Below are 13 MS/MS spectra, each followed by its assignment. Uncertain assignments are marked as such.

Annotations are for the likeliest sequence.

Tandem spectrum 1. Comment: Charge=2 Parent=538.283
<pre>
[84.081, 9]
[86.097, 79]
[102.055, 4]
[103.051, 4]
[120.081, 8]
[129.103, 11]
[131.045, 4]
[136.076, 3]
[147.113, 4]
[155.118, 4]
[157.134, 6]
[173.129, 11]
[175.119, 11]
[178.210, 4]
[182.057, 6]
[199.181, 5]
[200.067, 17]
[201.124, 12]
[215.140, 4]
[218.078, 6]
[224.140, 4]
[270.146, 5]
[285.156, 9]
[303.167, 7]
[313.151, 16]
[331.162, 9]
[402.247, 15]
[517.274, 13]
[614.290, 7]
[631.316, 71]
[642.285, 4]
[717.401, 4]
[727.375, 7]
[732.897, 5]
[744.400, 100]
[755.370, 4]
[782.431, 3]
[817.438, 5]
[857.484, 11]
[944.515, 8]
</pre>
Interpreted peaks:
y1	175.119
y3	402.247
y4	517.274
y5	631.316
y6	744.400
y7	857.484
y8	944.515
y5-17	614.290
y6-17	727.375
a1	102.055
int(SI-28)	173.129
int(SI)	201.124
imm. L/I	86.097
Interpretation: (+42.01)-SSILNDNIR isolated at M+2
How sure: 90%
Molecular formula: C44H76N14O17; Share of listed intensity explained: 67%

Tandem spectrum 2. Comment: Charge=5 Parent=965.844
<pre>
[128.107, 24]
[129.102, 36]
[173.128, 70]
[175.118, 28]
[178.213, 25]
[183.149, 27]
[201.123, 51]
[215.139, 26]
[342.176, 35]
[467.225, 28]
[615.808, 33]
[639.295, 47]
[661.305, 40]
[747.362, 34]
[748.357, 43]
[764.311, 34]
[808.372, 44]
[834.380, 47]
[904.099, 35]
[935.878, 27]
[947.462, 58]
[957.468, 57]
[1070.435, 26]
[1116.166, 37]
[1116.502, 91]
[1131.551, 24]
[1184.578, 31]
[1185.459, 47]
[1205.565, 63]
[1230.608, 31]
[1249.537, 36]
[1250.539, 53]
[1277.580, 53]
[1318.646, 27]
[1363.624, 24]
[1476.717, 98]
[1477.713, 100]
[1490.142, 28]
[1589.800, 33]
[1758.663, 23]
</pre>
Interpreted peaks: no ion series assigned
Interpretation: unknown

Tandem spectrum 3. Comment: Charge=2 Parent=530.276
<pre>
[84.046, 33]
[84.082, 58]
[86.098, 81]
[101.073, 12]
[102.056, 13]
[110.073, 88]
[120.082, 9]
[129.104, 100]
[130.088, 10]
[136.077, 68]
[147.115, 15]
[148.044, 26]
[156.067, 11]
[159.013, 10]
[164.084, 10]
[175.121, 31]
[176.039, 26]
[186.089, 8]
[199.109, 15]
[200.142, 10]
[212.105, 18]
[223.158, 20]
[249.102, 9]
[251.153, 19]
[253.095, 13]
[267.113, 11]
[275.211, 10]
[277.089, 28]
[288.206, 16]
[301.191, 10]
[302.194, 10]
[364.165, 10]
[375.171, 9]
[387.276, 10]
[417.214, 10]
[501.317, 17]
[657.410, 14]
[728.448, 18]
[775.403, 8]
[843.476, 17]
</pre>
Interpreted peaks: no ion series assigned
Interpretation: no confident match

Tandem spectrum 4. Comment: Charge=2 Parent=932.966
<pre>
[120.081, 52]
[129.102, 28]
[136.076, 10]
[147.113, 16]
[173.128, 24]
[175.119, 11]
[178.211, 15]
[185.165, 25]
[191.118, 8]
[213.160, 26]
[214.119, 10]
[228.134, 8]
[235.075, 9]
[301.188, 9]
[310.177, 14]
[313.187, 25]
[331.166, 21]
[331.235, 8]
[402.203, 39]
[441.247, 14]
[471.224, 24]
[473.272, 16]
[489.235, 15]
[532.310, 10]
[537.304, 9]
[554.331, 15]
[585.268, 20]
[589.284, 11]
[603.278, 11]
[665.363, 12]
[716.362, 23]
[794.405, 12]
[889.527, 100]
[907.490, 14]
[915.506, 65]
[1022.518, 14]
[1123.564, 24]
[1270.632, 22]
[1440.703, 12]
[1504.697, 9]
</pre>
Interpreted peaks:
y1	147.113
y2	310.177
y4	537.304
y5	665.363
y6	794.405
y7	907.490
y8	1022.518
y9	1123.564
y10	1270.632
y12	1504.697
b2	213.160
y1-18	129.102
y12-64	1440.703
a2	185.165
imm. F	120.081
imm. Y	136.076
Interpretation: VLFSM(+15.99)FTDLEQQVYK isolated at M+1
How sure: 99%
Molecular formula: C86H130N18O26S; Share of listed intensity explained: 37%

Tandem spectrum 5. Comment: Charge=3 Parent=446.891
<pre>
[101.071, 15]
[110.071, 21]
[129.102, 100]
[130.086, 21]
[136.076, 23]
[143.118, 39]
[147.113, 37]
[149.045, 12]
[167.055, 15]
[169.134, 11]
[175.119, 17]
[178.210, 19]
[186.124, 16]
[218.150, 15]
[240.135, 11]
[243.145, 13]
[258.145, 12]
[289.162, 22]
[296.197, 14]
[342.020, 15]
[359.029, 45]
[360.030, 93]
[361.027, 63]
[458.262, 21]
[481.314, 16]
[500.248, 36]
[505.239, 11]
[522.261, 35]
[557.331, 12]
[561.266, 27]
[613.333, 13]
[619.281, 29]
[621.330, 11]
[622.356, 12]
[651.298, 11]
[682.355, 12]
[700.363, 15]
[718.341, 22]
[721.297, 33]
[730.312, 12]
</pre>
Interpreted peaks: no ion series assigned
Interpretation: unassigned

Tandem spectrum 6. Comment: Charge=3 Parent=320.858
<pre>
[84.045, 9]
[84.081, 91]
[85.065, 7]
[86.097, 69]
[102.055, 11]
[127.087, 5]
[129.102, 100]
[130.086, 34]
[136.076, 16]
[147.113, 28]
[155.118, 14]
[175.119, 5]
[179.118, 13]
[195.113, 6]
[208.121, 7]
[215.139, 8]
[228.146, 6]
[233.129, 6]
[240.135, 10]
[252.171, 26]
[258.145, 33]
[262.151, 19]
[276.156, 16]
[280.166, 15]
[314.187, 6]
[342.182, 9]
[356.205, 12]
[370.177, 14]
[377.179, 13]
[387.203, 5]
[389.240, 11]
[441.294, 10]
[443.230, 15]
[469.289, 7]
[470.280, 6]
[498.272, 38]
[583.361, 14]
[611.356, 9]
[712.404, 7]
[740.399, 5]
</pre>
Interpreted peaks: no ion series assigned
Interpretation: not identified

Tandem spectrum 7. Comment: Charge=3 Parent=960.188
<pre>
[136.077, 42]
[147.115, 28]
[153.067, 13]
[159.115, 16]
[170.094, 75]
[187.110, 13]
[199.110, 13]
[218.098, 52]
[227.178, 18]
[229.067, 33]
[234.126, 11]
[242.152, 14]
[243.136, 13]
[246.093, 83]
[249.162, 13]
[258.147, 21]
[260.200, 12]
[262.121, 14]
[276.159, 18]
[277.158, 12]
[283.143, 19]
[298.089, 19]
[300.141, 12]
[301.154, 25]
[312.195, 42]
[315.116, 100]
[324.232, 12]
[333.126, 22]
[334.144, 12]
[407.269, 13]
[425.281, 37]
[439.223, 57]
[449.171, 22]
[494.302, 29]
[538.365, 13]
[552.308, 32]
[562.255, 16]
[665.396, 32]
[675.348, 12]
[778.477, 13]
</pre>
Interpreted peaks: no ion series assigned
Interpretation: no peptide assigned

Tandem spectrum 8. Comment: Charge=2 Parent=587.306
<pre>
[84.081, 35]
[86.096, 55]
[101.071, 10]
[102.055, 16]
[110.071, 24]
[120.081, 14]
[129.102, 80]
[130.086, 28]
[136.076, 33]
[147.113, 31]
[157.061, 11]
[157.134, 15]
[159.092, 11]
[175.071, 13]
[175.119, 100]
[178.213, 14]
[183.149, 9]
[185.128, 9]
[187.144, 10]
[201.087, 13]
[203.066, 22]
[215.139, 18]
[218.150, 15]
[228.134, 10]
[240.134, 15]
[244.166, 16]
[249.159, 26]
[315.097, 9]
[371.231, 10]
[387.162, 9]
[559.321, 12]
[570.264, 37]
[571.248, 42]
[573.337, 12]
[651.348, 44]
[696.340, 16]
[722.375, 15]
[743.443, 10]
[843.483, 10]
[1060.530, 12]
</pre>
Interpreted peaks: no ion series assigned
Interpretation: none found

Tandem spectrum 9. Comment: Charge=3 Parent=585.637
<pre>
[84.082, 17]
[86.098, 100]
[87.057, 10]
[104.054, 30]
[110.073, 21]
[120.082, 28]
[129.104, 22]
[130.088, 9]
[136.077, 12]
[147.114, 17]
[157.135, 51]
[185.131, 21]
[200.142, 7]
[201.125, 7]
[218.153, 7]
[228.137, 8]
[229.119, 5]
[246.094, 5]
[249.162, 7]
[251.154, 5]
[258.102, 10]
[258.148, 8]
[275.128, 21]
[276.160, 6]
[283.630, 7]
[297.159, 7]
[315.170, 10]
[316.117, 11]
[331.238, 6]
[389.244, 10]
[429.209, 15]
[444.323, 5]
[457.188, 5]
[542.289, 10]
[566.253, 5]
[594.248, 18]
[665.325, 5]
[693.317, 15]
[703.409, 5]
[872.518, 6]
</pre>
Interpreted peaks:
y1	147.114
y2	276.160
y3	389.244
y6	703.409
b2	275.128
b5	594.248
b6	693.317
y1-18	129.104
y1-17	130.088
y2-18	258.148
a5	566.253
a6	665.325
int(NL-28)	200.142
int(SI)	201.125
int(NL)	228.137
int(MN)	246.094
int(LNS-18)	297.159
int(LNS)	315.170
int(NLNS)	429.209
int(HN(+0.98)GF)	457.188
imm. K-17	84.082
imm. L/I	86.098
imm. N	87.057
imm. M	104.054
imm. H	110.073
imm. F	120.082
Interpretation: HHN(+0.98)GFVMNLNSILEK isolated at M+1
How sure: 95%
Molecular formula: C77H120N22O23S; Share of listed intensity explained: 72%

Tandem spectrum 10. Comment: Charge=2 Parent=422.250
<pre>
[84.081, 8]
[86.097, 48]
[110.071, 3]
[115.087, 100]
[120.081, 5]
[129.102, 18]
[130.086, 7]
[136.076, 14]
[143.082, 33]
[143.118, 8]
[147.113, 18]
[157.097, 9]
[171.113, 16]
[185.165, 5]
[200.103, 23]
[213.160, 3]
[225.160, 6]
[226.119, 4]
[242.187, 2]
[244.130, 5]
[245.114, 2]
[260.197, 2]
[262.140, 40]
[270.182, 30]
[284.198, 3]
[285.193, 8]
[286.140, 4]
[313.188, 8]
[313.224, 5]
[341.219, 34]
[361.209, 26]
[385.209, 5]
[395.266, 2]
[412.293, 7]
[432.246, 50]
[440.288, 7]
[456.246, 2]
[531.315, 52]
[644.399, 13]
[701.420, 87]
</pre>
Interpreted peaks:
y1	147.113
y4	432.246
b1	171.113
b3	341.219
y1-18	129.102
y1-17	130.086
a1	143.118
a3	313.224
int(VAL)	284.198
int(LN(+0.98)G)	286.140
imm. K-17	84.081
imm. L/I	86.097
Interpretation: (+42.01)-KAVALN(+0.98)GK
How sure: 85%
Alternative assignments: (+42.01)-KAVALGN(+0.98)K (15%)
Molecular formula: C37H66N10O12; Share of listed intensity explained: 30%

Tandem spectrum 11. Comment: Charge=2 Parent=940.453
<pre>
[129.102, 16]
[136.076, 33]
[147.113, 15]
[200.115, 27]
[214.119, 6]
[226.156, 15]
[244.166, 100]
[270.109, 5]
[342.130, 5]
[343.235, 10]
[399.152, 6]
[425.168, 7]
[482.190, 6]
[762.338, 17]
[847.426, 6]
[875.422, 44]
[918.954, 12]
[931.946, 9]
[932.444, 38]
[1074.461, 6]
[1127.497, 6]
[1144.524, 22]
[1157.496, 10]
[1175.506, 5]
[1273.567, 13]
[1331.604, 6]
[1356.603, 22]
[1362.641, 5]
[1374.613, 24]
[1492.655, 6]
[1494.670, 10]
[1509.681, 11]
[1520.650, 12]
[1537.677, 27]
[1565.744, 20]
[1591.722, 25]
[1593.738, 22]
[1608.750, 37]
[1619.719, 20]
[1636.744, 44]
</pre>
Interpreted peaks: no ion series assigned
Interpretation: no confident match

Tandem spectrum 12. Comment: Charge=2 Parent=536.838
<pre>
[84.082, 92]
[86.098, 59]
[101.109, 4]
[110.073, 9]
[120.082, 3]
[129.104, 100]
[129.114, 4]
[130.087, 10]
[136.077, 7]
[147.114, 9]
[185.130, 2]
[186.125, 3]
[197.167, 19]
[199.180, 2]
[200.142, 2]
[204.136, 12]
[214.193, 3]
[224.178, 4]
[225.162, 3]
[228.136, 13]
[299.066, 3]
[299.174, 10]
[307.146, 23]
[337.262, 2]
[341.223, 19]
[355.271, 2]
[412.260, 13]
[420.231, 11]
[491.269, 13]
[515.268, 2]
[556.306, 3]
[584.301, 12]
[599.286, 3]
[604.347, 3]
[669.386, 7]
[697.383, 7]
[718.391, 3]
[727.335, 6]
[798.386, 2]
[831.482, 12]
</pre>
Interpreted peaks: no ion series assigned
Interpretation: none found

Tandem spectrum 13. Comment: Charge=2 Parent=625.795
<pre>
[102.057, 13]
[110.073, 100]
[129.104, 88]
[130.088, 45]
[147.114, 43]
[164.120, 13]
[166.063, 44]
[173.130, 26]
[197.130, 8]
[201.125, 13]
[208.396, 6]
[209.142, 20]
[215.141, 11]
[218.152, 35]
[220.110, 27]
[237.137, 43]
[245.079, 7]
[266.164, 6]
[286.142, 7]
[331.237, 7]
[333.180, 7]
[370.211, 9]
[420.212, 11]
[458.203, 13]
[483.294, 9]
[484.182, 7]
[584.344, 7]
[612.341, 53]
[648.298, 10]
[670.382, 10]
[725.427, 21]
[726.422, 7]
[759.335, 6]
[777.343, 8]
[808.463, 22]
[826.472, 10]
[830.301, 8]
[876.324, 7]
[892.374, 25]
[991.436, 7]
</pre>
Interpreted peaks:
y1	147.114
y2	218.152
y3	333.180
y4	420.212
y6	648.298
y7	777.343
y8	892.374
y9	991.436
y1-18	129.104
y1-17	130.088
y2-17	201.125
y7-18	759.335
imm. E	102.057
Interpretation: (+42.01)-ITVDENNSDAK isolated at M+3
How sure: 99%
Molecular formula: C50H82N14O23; Share of listed intensity explained: 38%

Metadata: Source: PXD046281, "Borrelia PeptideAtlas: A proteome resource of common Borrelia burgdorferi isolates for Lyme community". organism=Borreliella burgdorferi.